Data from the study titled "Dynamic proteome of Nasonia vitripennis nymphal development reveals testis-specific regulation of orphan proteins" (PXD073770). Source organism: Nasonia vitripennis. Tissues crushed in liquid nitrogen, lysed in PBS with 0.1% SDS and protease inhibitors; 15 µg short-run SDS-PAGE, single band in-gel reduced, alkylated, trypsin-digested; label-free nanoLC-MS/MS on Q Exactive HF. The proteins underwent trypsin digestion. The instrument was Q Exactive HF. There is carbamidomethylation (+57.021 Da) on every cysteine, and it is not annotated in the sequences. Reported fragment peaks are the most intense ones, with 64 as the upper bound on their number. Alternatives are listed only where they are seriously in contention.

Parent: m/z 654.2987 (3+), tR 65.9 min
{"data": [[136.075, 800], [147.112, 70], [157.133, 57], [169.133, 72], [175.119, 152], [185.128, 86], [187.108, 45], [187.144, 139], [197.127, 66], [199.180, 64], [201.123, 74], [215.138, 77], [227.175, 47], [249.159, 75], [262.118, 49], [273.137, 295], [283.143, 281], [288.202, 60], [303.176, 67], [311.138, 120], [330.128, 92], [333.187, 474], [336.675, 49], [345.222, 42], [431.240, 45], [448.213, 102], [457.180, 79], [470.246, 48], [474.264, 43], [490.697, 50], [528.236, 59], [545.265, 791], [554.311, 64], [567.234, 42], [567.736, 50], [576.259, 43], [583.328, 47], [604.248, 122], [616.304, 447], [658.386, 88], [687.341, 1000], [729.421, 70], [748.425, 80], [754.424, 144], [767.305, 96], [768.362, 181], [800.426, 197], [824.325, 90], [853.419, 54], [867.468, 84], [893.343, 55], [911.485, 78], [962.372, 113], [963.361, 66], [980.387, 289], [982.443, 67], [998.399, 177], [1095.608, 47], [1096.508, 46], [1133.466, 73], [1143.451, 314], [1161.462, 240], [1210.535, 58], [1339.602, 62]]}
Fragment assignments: 136.075 imm. Y, 157.133 int IA-CO, 175.119 y(1), 185.128 int IA, 273.137 y(5)^2+, 283.143 int FY-CO, 311.138 int FY, 333.187 y(3), 448.213 y(4), 457.180 b(4), 490.697 b(9)-H2O^2+, 528.236 y(5)-NH3, 545.265 y(5), 576.259 a(5), 604.248 b(5), 616.304 y(6), 687.341 y(7), 767.305 b(6), 800.426 y(8), 824.325 b(7), 980.387 b(9)-H2O, 998.399 b(9), 1133.466 a(10), 1143.451 b(10)-H2O, 1161.462 b(10)
Suggested sequence: DFGHFYGSSYIAAPDGTR
Conf.: confident, 99%
Elemental formula: C89H121N23O28
Monoisotopic mass: 1959.8751 Da
Explained intensity: 70%
Backbone bonds with an ion: 12 of 17
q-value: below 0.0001
From protein: Beta-ureidopropionase (100114526, A0A7M7G229)
Location: 313-330
Measured neutral mass: 1959.874 Da
Order taken from the database: D1-H4, G16-T17